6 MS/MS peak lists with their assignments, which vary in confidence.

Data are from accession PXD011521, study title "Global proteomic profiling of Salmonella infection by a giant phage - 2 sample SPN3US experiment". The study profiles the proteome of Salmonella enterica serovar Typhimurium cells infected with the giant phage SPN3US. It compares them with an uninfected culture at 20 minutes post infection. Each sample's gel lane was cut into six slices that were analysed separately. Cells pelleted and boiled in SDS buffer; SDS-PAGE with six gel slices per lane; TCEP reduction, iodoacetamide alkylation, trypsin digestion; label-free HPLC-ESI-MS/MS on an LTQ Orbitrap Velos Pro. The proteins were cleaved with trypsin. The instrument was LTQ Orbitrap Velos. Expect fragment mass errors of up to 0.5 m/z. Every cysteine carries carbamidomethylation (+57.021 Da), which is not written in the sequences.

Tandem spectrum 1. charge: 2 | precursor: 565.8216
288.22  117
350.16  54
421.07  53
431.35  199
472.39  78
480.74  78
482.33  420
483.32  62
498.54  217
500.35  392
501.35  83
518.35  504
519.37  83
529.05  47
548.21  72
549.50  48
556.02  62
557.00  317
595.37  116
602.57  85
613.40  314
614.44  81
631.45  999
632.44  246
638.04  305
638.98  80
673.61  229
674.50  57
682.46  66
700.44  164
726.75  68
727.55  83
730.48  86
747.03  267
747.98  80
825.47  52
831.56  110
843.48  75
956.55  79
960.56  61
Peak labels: 631.45 y5 | 518.35 y4 | 482.33 b5-18 | 500.35 b5 | 557.00 precursor-18^2 | 613.40 b6 | 632.44 y5 M+1 | 431.35 y3 | 700.44 b7 | 288.22 y2 | 595.37 b6-18 | 831.56 y7 | 730.48 y6 | 519.37 y4 M+1 | 956.55 b9 | 480.74 y8^2 | 843.48 b8 | 682.46 b7-18 | 960.56 y8 | 825.47 b8-18
Putative peptide: GIETVLSE(+14.02)LR (highly likely, 90%)
Error: -5.0 ppm | Precursor neutral mass: 1129.629 Da

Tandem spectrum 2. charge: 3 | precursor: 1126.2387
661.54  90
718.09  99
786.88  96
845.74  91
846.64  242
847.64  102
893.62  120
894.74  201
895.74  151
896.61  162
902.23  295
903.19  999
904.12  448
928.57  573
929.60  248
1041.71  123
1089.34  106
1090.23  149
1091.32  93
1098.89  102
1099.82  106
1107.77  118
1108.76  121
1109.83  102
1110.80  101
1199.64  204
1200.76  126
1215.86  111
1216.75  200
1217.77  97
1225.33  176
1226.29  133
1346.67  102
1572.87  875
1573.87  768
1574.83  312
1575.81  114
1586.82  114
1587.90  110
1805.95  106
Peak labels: 903.19 b16^2 | 1572.87 y14 | 1573.87 y14 M+1 | 928.57 y8 | 929.60 y8 M+1 | 846.64 b15^2 | 1199.64 y11 | 1225.33 b22^2 | 1200.76 y11 M+1 | 1041.71 y9 | 1099.82 y20^2 | 1346.67 y12 | 718.09 b13^2 | 786.88 y14^2 | 661.54 b12^2
Putative peptide: HHQTYVNNANAALE(+14.02)NLPEFASLPVEELITK (less likely, 35%); something else (more likely than not, 65%)
Precursor neutral mass: 3375.694 Da

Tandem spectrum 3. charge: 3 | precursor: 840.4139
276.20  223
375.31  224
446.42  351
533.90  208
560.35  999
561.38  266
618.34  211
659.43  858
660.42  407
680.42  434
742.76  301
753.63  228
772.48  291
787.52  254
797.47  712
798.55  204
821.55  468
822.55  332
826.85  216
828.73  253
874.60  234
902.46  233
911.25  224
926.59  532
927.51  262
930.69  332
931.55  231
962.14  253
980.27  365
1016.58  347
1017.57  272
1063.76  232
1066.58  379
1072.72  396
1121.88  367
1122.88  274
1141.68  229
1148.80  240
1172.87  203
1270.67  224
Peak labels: 797.47 y15^2 or b8 | 926.59 b9 | 680.42 b7-18 | 660.42 y6 | 1066.58 b11-18 | 980.27 b19^2 | 446.42 y4 | 930.69 b18^2 | 561.38 y5 | 927.51 b9 M+1 | 1148.80 y10 | 1141.68 b12 | 375.31 y3 | 1270.67 b13 | 276.20 y2
Putative peptide: (+26.02)-VDTGSVLVESAGETM(+15.99)NNIVDAVTR (more likely than not, 80%); something else (less likely, 20%)
Precursor neutral mass: 2518.220 Da

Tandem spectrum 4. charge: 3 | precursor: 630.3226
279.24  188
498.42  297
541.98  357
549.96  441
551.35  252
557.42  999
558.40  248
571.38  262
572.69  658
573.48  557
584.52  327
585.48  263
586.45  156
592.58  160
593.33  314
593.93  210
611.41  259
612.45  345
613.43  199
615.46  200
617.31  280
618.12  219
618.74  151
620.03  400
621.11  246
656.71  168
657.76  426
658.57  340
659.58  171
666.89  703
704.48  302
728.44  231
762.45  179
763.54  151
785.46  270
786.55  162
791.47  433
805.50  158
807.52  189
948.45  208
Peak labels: -
Putative peptide: no confident match
Precursor neutral mass: 1887.946 Da

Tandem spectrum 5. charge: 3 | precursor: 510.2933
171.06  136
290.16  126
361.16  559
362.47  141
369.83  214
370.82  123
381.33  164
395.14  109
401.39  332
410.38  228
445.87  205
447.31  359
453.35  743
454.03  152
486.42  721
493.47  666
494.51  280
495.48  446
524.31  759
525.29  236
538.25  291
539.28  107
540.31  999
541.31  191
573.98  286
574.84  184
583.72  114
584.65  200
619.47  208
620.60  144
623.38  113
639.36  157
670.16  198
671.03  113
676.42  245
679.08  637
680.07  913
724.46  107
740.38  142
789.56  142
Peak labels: -
Putative peptide: no peptide assigned
Precursor neutral mass: 1527.858 Da

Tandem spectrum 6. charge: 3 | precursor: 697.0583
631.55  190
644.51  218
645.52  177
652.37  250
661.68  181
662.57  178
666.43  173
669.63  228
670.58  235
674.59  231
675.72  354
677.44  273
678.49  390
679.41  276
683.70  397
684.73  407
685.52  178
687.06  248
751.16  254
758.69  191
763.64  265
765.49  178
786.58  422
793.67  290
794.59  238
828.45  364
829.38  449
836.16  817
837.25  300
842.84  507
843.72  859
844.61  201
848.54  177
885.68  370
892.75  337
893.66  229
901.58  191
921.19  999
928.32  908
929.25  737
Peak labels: 921.19 y18^2 | 836.16 y16^2 | 786.58 y15^2 | 885.68 y17^2 | 828.45 y8 | 751.16 y14^2 | 631.55 b12^2
Putative peptide: TM(+15.99)AVVAPLVLHLPAEEIAAK (less likely, 30%); TMAVVAPLVLH(+15.99)LPAEEIAAK (less likely, 5%); something else (more likely than not, 65%)
Positional isomers that this scan does not fully resolve.
Precursor neutral mass: 2088.153 Da